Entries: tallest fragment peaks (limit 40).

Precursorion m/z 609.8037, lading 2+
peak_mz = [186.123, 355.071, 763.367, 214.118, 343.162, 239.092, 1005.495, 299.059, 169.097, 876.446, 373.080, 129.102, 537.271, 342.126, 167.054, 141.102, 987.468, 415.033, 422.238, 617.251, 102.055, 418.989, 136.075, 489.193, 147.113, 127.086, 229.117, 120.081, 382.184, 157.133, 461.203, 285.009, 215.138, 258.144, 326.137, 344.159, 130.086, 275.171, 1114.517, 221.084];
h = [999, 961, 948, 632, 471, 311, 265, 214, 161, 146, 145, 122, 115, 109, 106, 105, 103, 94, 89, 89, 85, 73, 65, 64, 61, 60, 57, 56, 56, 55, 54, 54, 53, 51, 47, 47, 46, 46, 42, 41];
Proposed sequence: NVEIPQ(+0.98)DFQK, 0.95
Elemental formula: C54H83N13O19 | Calculated monoisotopic mass: 1217.5928 Da | Protein match: SPbeta prophage-derived pesticidal crystal protein-like YokG (yokG, O32000) | Position in protein: 60-69 | Measured neutral mass: 1217.593 Da
Peak annotations: 186.123 is a2 | 763.367 is y6 | 214.118 is b2 | 343.162 is b3 | 1005.495 is y8 | 876.446 is y7 | 129.102 is y1-H2O | 537.271 is y4 | 987.468 is y8-H2O | 422.238 is y3 | 102.055 is imm E | 147.113 is y1 | 229.117 is int VE | 120.081 is imm F | 382.184 is y6²⁺ | 258.144 is y2-NH3 | 326.137 is b3-NH3 | 130.086 is y1-NH3 | 275.171 is y2

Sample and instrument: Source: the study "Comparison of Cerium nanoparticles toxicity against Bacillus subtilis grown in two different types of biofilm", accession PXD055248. The sample was obtained from Bacillus subtilis. The sample: strain: NCIB3610. Protease used: trypsin. Run on Q Exactive.